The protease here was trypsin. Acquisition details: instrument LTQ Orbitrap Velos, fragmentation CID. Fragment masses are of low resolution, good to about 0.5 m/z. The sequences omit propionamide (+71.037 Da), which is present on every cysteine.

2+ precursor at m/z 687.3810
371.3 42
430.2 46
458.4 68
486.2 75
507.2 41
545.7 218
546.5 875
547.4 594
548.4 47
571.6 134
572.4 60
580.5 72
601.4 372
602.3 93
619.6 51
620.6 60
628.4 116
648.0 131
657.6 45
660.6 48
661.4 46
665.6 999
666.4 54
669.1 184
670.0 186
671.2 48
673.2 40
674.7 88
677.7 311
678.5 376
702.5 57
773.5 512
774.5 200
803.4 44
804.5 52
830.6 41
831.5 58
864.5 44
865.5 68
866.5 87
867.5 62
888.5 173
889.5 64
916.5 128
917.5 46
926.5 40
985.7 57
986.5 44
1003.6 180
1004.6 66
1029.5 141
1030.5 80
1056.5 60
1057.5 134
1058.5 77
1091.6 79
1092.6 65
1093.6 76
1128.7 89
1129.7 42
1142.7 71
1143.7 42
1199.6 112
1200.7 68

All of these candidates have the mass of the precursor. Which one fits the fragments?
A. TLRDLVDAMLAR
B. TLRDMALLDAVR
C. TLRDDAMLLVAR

C
b and y ions with a match: 7 for A, 7 for B and 15 for C.

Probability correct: 0.99
Peaks accounted for: y7+ = 773.5, parent-H2O++ = 678.5, b5+ = 601.4, y7+ iso1 = 774.5, y9+ = 1003.6, y8+ = 888.5, b9+ = 1029.5, y5+ or y10-H2O++ = 571.6, b8+ = 916.5, b11+ = 1199.6, b5+ iso1 = 602.3, b10+ = 1128.7, b9+ iso1 = 1030.5, b4+ = 486.2, y10++ = 580.5, y10-NH3+ = 1142.7, b11+ iso1 = 1200.7, y9+ iso1 = 1004.6, y8+ iso1 = 889.5, y6+ = 702.5, b8+ iso1 = 917.5, b7+ = 803.4, b3+ = 371.3, b10+ iso1 = 1129.7, y10-NH3+ iso1 = 1143.7